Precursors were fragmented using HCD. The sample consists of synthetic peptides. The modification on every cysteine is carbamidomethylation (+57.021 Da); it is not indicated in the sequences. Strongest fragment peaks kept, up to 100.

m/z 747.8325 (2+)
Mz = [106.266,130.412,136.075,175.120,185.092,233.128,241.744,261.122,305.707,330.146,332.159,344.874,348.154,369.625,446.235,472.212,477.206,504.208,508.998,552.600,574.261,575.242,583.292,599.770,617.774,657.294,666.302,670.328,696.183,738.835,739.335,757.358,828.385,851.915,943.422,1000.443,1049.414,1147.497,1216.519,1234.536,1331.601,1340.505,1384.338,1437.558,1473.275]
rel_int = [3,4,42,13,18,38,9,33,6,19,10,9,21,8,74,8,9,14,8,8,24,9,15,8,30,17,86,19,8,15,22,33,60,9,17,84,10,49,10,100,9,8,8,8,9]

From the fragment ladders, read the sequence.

The precursor m/z of 747.8325 at charge 2+ translates to a neutral mass of 1493.650 Da.

With water plus a proton (19.018) as the starting point, the y ladder from the C-terminus reads:
y1 175.120: +156.102 = R
y? 446.235: +271.115 = tentatively D + R, order unknown
y? 583.292: +137.057 = H
y? 670.328: +87.036 = S
y? 757.358: +87.030 = S
y? 828.385: +71.027 = A
y? 943.422: +115.037 = D
y? 1000.443: +57.021 = G
y? 1147.497: +147.054 = F
y? 1234.536: +87.039 = S
y? 1331.601: +97.065 = P
Beyond the last y ion, up to the whole peptide (MH+): 163.06 = Y

b fragments, read from the N-terminus, starting with one proton (1.007):
b2 261.122: +260.115 = tentatively L/I + M(+15.99), or P + Y, order unknown
b3 348.154: +87.032 = S
b? 1049.414: +701.260 = a gap that this step does not resolve

Putting the steps together: YPSFGDASSH[271.115]R. This is not a full sequence.

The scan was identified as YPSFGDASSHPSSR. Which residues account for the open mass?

Gap 271.115 -> PSS (271.117)
Its calculated mass is 1493.654 Da, and the precursor gives 1493.650.

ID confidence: 99%
Fragment matches: y12 = 1234.54, y13++ = 666.30, y10 = 1000.44, y4 = 446.24, y8 = 828.39, y11 = 1147.50, imm(Y) = 136.08, a2 = 233.13, b2 = 261.12, y7 = 757.36, y12++ = 617.77, y11++ = 574.26, prec-NH3++ = 739.34, b3 = 348.15, y6 = 670.33, b3-H2O = 330.15, int PS = 185.09, y13-H2O++ = 657.29, y9 = 943.42, y5 = 583.29, prec-H2O++ = 738.84, int PSFGD = 504.21, y1 = 175.12, b10 = 1049.41, y3-NH3 = 332.16, y12-H2O = 1216.52, y13 = 1331.60, b4-H2O = 477.21, int PSFGDA = 575.24, y9++ = 472.21